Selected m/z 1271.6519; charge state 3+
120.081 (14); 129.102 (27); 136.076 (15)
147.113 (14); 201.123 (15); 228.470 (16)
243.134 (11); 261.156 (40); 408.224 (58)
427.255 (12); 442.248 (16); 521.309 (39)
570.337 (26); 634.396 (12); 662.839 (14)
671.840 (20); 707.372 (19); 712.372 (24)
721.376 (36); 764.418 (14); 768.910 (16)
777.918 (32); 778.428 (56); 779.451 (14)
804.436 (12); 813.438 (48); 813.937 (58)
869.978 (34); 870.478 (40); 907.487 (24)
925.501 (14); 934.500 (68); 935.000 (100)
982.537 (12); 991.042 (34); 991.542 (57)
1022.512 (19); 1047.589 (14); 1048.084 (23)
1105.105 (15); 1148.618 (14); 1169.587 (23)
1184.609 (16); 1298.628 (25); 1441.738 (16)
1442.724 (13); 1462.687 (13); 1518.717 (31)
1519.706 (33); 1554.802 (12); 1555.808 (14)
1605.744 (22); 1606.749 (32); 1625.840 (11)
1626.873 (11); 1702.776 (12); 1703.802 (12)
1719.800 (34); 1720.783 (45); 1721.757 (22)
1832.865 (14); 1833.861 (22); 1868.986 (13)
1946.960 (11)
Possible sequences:
#1 EVGRKPPTFGDASVIALELLNSGYEFDEGSIIFNK 0.99
PTMs: none; Share of listed intensity explained: 78%; Backbone bonds with an ion: 22 of 34; Observed mass: 3811.934 Da
Annotated peaks:
935.000  b18²⁺ 13C
934.500  b18²⁺
408.224  y3
813.937  b16²⁺ 13C
991.542  b19²⁺ 13C
813.438  b16²⁺
870.478  b17²⁺ 13C
261.156  y2
521.309  y4
721.376  b14²⁺
991.042  b19²⁺
869.978  b17²⁺
1719.800  y15
1606.749  y14 13C
777.918  b15²⁺
1518.717  y13
129.102  y1-H2O
570.337  b5
1298.628  y11
907.487  y8
712.372  b14-H2O²⁺
1048.084  b20²⁺ 13C
1169.587  y10
1605.744  y14
1833.861  y16 13C
671.840  b13²⁺
1022.512  y9
1184.609  b11
1441.738  b14
442.248  b4
768.910  b15-H2O²⁺
136.076  immonium Y
201.123  a2
120.081  immonium F
1832.865  y16
1047.589  b20²⁺
147.113  y1
925.501  b18-H2O²⁺
662.839  b13-H2O²⁺
804.436  b16-H2O²⁺
982.537  b19-NH3²⁺
427.255  int. IALE
1702.776  y15-NH3
634.396  y5
243.134  int. LE

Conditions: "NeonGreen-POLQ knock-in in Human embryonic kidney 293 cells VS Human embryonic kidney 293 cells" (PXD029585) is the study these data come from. The sample was sourced from Homo sapiens. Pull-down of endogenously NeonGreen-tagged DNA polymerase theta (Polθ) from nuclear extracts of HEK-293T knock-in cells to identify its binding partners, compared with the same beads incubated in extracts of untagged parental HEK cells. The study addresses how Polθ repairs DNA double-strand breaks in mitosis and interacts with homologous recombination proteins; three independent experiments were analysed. Experimental condition: strain: HEK-293T; material: nuclear extract; extract: mNeonGreen-Trap immunoprecipitation. Digestion enzyme: trypsin. Acquisition details: instrument Orbitrap Exploris 480, fragmentation HCD.